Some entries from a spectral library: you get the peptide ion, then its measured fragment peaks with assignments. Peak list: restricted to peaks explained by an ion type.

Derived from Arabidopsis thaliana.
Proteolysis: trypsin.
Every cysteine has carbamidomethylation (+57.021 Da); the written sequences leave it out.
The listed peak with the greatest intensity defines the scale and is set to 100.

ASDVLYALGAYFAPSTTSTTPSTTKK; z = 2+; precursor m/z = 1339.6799
274.103 = 9.4 = b3
302.133 = 6.3 = internal SDV
328.184 = 5.3 = internal DVL
345.177 = 8.0 = a4
373.170 = 17.5 = b4
376.219 = 5.1 = internal VLY
458.262 = 5.9 = a5
468.241 = 6.9 = b5-H2O
486.253 = 19.1 = b5
631.308 = 8.3 = b6-H2O
649.316 = 20.0 = b6
661.387 = 39.0 = y6
692.363 = 4.4 = a7
720.354 = 27.6 = b7
762.424 = 13.1 = y7
833.438 = 14.3 = b8
863.477 = 5.5 = y8
890.461 = 12.2 = b9
943.498 = 5.1 = b10-H2O
950.506 = 7.3 = y9
961.498 = 19.9 = b10
1051.549 = 4.9 = y10
1124.551 = 6.7 = b11
1239.635 = 7.8 = y12
1336.692 = 100.0 = y13
1407.736 = 39.3 = y14
1554.798 = 42.6 = y15
1717.866 = 45.3 = y16
1788.892 = 23.0 = y17
1845.921 = 69.3 = y18
1959.003 = 27.6 = y19
2030.045 = 21.2 = y20
2193.086 = 8.7 = y21
Estimated probability: 0.99

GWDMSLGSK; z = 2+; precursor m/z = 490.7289
84.081 = 8.9 = immonium K-NH3
86.097 = 19.4 = immonium L/I
104.053 = 3.5 = immonium M
129.102 = 17.7 = y1-H2O
130.086 = 4.2 = y1-NH3
147.113 = 8.0 = y1
159.092 = 7.8 = immonium W
216.113 = 100.0 = a2
226.097 = 3.2 = b2-H2O
234.145 = 10.9 = y2
244.108 = 62.5 = b2
273.156 = 3.6 = y3-H2O
291.166 = 30.8 = y3
316.096 = 6.3 = internal DMS-H2O
334.105 = 7.0 = internal DMS
359.134 = 10.6 = b3
404.251 = 13.8 = y4
622.323 = 20.3 = y6
719.334 = 6.2 = y7-H2O
737.350 = 67.3 = y7
Estimated probability: 0.99